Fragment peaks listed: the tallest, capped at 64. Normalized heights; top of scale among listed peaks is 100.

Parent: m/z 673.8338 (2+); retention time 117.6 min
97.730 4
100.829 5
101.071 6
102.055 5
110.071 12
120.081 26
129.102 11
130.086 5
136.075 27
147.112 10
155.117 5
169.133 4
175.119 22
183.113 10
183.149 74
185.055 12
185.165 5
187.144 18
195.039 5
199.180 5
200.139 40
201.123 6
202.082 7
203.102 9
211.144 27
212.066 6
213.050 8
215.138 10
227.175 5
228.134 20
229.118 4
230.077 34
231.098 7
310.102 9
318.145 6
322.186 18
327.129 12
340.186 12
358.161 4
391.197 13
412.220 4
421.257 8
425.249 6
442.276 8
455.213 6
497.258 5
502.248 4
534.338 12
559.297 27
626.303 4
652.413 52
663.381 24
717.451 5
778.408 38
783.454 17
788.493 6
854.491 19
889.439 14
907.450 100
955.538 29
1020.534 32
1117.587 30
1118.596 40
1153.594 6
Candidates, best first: {"DNPIEDELVFR": "99%"}
Elemental formula: C59H91N15O21
Theoretical neutral mass: 1345.6514 Da
Mass error: +1.2 ppm
Intensity explained: 58%
Cleavages seen: 9 of 10
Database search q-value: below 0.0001
From protein: Tripartite motif-containing protein 3 (Trim3, Q9R1R2)
Order taken from the database: D1-N2
Peak annotations:
102.055  E immonium
120.081  F immonium
175.119  y1
183.149  internal-PI-CO
202.082  a2
211.144  internal-PI
212.066  b2-H2O
213.050  b2-NH3
230.077  b2
310.102  b3-NH3
322.186  y2
327.129  b3
340.186  internal-PIE
358.161  internal-IED
421.257  y3
455.213  internal-PIED
534.338  y4
559.297  y9++
663.381  y5
778.408  y6
889.439  y7-H2O
907.450  y7
1020.534  y8
1117.587  y9
1118.596  y9 isotope

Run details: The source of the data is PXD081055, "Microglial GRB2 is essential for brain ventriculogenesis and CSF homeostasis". Taxonomy: Mus musculus. Experimental condition: material: whole brain; genotype: wild type (Grb2 fl/fl control). Protease for the digest: trypsin. The mass spectrometer used was Q Exactive Plus, with HCD as the fragmentation method.